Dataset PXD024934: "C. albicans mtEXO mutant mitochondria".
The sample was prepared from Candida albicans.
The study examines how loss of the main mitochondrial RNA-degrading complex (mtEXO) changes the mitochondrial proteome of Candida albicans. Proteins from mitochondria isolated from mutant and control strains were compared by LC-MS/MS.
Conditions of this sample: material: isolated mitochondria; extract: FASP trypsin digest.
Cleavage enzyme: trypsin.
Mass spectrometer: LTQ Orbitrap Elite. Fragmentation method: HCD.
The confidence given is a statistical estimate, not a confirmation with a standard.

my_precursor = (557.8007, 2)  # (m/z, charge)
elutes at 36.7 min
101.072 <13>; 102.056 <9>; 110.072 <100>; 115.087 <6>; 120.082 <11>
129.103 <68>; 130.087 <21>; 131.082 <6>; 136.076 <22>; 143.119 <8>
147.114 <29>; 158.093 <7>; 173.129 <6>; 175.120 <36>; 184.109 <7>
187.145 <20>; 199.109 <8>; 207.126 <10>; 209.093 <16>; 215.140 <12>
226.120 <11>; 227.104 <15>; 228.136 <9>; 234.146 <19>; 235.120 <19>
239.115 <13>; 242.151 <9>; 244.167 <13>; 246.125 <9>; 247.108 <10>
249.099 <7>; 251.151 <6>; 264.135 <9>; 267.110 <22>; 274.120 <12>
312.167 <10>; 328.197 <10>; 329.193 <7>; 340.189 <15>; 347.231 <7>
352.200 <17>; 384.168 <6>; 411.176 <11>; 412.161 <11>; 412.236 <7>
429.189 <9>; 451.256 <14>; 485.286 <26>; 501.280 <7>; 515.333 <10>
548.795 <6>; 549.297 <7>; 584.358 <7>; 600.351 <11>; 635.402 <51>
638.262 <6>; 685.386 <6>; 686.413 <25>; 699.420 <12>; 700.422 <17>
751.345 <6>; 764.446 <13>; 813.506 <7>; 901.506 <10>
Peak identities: y1 = 147.114, y2 = 234.146, y3 = 347.231, y6 = 686.413, y7++ = 412.236, b3 = 429.189, y1-H2O = 129.103, y1-NH3 = 130.087, b2-H2O = 274.120, b3-H2O = 411.176, b3-NH3 = 412.161, b5-NH3 = 638.262, b6-NH3 = 751.345, a1 = 101.072, a2 = 264.135, precursor-H2O++ = 548.795, PEI internal = 340.189, imm. E = 102.056, imm. H = 110.072, imm. Y = 136.076, precursor-H2O++ M+1 = 549.297
Peptide call: QYHPEILSK
Match confidence: confident, 99%
Could also be: none in contention
Calculated mass: 1113.5819 Da
Error: +4.5 ppm
Explained intensity: 43%
Bonds covered: 5 of 8
Protein match: alpha-mannosidase (AMS1, Q5AF38)
Location: 333-341
Organism: Candida albicans
Measured neutral mass: 1113.587 Da
Likely interfering peptide: TLHEPHILR, charge 2, m/z 558.32; its peaks: y1 = 175.120, b2 = 215.140, b3 = 352.200, y5 = 635.402, y6 = 764.446, y7 = 901.506